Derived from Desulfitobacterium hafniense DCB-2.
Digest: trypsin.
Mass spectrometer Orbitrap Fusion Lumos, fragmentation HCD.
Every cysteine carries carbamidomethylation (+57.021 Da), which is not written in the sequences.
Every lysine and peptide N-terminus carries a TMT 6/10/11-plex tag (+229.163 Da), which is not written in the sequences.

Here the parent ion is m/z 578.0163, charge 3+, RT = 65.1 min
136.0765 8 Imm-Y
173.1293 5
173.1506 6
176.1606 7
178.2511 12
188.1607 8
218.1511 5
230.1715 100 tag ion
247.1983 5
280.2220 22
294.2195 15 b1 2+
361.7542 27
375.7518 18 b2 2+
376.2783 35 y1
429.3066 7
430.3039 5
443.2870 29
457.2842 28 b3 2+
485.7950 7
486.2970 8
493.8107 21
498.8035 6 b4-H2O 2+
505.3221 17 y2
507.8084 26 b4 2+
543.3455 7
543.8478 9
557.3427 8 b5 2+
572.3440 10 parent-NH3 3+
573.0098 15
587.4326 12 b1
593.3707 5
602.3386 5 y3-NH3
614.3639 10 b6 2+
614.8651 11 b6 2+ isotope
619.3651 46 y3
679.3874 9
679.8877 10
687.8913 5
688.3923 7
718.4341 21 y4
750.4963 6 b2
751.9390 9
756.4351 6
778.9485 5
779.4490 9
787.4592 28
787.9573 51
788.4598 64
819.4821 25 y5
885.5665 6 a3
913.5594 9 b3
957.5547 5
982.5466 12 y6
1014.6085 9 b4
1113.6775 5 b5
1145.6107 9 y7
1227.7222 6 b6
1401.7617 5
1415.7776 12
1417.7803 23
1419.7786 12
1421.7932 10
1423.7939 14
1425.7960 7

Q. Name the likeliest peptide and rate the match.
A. KYYTVNEK - confident, 99%